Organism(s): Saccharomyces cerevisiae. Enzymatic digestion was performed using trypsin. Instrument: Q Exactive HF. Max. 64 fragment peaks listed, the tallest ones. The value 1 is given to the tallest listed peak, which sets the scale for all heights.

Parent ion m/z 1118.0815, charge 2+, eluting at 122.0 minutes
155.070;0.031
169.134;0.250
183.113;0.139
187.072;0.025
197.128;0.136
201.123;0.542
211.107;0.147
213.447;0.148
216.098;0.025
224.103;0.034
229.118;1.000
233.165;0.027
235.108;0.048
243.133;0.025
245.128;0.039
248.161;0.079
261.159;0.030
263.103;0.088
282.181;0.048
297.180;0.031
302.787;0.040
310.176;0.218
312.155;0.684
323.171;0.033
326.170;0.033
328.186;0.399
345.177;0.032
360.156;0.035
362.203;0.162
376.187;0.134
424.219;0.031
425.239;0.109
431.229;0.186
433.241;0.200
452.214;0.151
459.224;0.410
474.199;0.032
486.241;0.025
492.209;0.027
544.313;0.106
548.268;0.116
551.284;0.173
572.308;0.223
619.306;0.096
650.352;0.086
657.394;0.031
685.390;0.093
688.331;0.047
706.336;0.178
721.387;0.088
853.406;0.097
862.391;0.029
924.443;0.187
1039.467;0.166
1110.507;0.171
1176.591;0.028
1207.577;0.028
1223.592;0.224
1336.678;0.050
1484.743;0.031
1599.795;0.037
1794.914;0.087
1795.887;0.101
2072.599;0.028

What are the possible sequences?
EVVLPVDFIIADAFSADANTK
Estimated confidence: 99%

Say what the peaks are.
169.134 is PV-CO internal, 187.072 is AD internal, 197.128 is PV internal, 201.123 is a2, 211.107 is b2-H2O, 216.098 is NT internal, 229.118 is b2, 233.165 is FI-CO internal, 235.108 is FS internal, 248.161 is y2, 261.159 is FI internal, 263.103 is DF internal, 310.176 is b3-H2O, 312.155 is PVD internal, 328.186 is b3, 345.177 is y3-NH3, 362.203 is y3, 376.187 is DFI internal, 425.239 is LPVD internal, 433.241 is y4, 459.224 is PVDF internal, 548.268 is y5, 572.308 is PVDFI internal, 619.306 is y6, 685.390 is PVDFII internal, 688.331 is y7-H2O, 706.336 is y7, 853.406 is y8, 924.443 is y9, 1039.467 is y10, 1110.507 is y11, 1223.592 is y12, 1336.678 is y13

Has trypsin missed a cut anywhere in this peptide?
None were missed.